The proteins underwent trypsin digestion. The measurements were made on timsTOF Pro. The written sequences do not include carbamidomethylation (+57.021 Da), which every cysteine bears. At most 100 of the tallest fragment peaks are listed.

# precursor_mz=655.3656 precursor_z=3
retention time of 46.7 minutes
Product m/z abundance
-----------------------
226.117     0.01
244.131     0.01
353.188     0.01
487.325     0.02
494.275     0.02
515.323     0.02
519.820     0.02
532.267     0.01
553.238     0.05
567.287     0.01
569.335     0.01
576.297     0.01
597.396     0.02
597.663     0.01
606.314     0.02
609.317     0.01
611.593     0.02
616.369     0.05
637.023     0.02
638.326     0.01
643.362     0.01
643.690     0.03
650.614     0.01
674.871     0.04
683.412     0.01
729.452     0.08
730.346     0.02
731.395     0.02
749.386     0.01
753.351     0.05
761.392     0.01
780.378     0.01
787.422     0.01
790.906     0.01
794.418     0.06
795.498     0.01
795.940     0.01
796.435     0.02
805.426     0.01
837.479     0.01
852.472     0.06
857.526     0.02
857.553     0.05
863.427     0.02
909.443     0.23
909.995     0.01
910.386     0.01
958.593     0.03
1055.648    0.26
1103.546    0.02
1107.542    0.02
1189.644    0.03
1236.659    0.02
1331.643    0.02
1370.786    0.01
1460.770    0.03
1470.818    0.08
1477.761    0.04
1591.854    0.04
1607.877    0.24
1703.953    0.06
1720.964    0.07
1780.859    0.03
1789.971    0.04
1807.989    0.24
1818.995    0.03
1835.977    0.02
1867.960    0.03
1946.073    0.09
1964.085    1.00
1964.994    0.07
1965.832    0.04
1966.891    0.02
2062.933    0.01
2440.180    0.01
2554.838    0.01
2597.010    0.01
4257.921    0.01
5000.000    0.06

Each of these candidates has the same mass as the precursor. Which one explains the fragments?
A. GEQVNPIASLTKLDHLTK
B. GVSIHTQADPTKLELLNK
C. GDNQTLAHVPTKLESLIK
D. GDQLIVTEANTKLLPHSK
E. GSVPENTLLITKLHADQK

It is B, GVSIHTQADPTKLELLNK.

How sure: 0.99
Explained peaks: precursor+ 1964.085; y9+ 1055.648; y16+ 1807.989; y14+ 1607.877; b9+ 909.443; y6+ 729.452; y13+ 1470.818; y15+ 1720.964; b8+ 794.418; b16++ 852.472; b16+ 1703.953; y5+ 616.369; y7+ 857.553; b14+ 1477.761; y16-H2O+ 1789.971; b13++ 674.871; y8+ 958.593; y4+ 487.325; b11+ 1107.542; y9-NH3++ 519.820; b15++ M+1 796.435; b5+ 494.275; b15++ 795.940; b3-H2O+ 226.117; b15-NH3++ 787.422; b7-H2O++ 353.188; PTKLE internal 569.335; b3+ 244.131; b12-H2O++ 609.317